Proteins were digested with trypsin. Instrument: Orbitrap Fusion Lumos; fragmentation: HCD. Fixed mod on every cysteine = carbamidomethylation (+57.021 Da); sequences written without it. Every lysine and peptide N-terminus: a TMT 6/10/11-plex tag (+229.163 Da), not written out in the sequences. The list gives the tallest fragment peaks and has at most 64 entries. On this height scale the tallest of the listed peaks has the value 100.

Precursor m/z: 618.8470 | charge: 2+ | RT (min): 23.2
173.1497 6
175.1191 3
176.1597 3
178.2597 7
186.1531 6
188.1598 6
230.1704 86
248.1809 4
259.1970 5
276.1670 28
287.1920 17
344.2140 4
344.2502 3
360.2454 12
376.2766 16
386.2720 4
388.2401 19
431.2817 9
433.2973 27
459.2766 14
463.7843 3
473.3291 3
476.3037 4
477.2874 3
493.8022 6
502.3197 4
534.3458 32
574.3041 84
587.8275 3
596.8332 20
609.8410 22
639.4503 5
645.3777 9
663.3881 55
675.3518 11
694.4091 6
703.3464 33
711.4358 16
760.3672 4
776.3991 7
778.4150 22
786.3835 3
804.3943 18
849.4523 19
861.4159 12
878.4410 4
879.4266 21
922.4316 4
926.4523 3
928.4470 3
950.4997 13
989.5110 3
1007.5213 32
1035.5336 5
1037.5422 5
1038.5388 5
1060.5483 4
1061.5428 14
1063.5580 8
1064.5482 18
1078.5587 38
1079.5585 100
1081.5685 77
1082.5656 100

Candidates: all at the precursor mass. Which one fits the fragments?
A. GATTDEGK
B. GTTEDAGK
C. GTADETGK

Final answer: C, GTADETGK. Matched b and y ions by option: 9 for A, 8 for B and 14 for C.

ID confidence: 0.99
Ions assigned: 376.2766 y1, 433.2973 y2, 534.3458 y3, 663.3881 y4, 778.4150 y5, 849.4523 y6, 950.4997 y7, 287.1920 b1, 388.2401 b2, 459.2766 b3, 574.3041 b4, 703.3464 b5, 804.3943 b6, 861.4159 b7, 645.3777 y4-18, 786.3835 b6-18, 259.1970 a1, 360.2454 a2, 431.2817 a3, 675.3518 a5, 776.3991 a6, 609.8410 p-18^2, 230.1704 whole tag